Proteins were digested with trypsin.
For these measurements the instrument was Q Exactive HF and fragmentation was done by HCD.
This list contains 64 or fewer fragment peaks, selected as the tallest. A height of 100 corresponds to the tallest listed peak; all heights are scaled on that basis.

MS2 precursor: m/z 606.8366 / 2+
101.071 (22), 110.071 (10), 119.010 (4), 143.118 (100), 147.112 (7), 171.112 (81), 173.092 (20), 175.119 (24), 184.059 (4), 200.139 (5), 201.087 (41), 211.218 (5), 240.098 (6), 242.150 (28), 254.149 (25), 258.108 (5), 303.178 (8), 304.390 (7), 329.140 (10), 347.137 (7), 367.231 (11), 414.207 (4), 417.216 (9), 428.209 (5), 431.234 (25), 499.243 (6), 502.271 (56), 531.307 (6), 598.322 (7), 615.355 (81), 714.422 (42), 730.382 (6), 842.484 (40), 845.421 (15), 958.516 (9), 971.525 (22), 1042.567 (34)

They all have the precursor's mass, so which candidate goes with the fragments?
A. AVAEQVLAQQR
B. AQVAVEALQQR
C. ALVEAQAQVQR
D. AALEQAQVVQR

A

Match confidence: firm, 99%
What each peak is: 175.119 = y1+ | 303.178 = y2+ | 431.234 = y3+ | 502.271 = y4+ | 615.355 = y5+ | 714.422 = y6+ | 842.484 = y7+ | 971.525 = y8+ | 1042.567 = y9+ | 171.112 = b2+ | 242.150 = b3+ | 499.243 = b5+ | 598.322 = b6+ | 414.207 = y3-NH3+ | 143.118 = a2+ | 173.092 = internal-AE-CO | 201.087 = internal-AE | 240.098 = internal-EQ-H2O | 258.108 = internal-EQ | 101.071 = Q immonium